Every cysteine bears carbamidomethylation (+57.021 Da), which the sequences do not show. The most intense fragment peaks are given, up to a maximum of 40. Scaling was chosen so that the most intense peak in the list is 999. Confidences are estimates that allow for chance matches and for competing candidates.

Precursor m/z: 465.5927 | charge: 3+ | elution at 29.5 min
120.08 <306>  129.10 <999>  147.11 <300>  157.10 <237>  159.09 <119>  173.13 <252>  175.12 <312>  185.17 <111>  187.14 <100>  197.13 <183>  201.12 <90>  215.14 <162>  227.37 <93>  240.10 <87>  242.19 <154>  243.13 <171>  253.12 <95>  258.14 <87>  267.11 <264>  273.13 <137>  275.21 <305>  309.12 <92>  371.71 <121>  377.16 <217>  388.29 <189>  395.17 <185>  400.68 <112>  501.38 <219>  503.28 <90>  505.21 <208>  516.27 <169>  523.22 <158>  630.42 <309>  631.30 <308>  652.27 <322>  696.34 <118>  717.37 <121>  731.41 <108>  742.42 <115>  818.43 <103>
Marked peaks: {"y_1 +K": 147.11, "y_2 +K": 275.21, "y_3 +L": 388.29, "y_4 +I": 501.38, "y_5 +E": 630.42, "b_2 +EH": 267.11, "b_3 +Q": 395.17, "b_4 +Q": 523.22, "b_5 +E": 652.27, "y_1-H2O": 129.10, "b_3-H2O": 377.16, "b_4-H2O": 505.21}
Likeliest peptide: EHQQELEILKK, 99%
Chemical formula: C61H103N17O20; Monoisotopic mass: 1393.7565 Da; Share of listed intensity explained: 47%; Cleavages seen: 9 of 10; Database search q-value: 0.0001; Taxon: Homo sapiens; Observed mass: 1393.756 Da; Order not fixed by the main ion series: E1-H2

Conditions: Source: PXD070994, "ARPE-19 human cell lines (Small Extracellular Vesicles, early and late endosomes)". The sample originates from Homo sapiens. Fractions in SDS/DTT were cleaned with 8 M urea on filter columns, reduced and alkylated, then trypsin-digested overnight. Nano-LC on in-house C18 columns with a 113 min gradient, positive-mode top-15 DDA HCD on an Orbitrap; label-free. Sample conditions: strain: ARPE-19; material: late endosomes; genotype: wild type. Proteolysis: trypsin. Data were collected on Q Exactive HF.